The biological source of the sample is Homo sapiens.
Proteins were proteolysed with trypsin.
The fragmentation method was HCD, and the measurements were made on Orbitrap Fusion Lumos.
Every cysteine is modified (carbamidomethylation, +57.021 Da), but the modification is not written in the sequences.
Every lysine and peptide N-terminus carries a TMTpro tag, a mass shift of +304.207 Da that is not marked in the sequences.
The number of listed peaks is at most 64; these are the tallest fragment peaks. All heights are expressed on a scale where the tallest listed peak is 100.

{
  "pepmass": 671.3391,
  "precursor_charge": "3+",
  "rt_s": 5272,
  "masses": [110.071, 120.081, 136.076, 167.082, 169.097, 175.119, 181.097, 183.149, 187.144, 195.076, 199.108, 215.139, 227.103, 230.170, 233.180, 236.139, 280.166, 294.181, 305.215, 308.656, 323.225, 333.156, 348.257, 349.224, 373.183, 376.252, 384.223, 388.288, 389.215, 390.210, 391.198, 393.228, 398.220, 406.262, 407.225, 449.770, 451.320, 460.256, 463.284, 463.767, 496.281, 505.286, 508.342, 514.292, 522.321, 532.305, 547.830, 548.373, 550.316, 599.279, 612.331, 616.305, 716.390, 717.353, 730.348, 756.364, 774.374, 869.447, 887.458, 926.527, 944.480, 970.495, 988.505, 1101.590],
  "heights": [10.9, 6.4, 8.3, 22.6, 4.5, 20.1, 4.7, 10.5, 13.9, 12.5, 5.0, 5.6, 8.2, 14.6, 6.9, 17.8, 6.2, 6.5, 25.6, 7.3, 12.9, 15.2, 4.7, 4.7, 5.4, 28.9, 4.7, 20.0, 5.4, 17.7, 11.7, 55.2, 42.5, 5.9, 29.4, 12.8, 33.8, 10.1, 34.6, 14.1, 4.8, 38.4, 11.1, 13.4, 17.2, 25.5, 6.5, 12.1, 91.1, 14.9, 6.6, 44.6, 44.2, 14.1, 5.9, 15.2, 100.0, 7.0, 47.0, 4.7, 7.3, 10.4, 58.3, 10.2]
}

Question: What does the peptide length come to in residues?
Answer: Residue count: 16.

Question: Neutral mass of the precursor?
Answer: From (m/z − 1.00728) × 3 we get 2010.995 Da.

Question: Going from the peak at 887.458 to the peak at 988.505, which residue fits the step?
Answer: Subtraction gives 101.047, which matches the residue mass of threonine (T) (101.048).

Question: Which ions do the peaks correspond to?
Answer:
y7 774.374
b3 550.316
y9 988.505
y8 887.458
y5 616.305
b5-H3PO4 716.390
b2 463.284
b1 376.252
intact tag 305.215
b3-H2O 532.305
y1 175.119
y3 390.210
a3 522.321
y7-H2O 756.364
y5-NH3 599.279
y6 717.353
int LT-CO 187.144
y9-H2O 970.495
y10 1101.590
int PE 227.103
y5^2+ 308.656
y8-H2O 869.447
int LT 215.139
y3-NH3 373.183
int TP 199.108
b7-H3PO4 926.527
int TP-H2O 181.097
a1 348.257

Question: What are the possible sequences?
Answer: ASSPS[+79.9663]PLTIGTPESQR (secure)

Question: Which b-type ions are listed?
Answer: b1, b2 and b3.

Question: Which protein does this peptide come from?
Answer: mRNA-decapping enzyme 1A (DCP1A, Q9NPI6), residues 521 to 536.

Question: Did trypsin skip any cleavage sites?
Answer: None.

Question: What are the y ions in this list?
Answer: y1, y3, y5, y6, y7, y8, y9 and y10.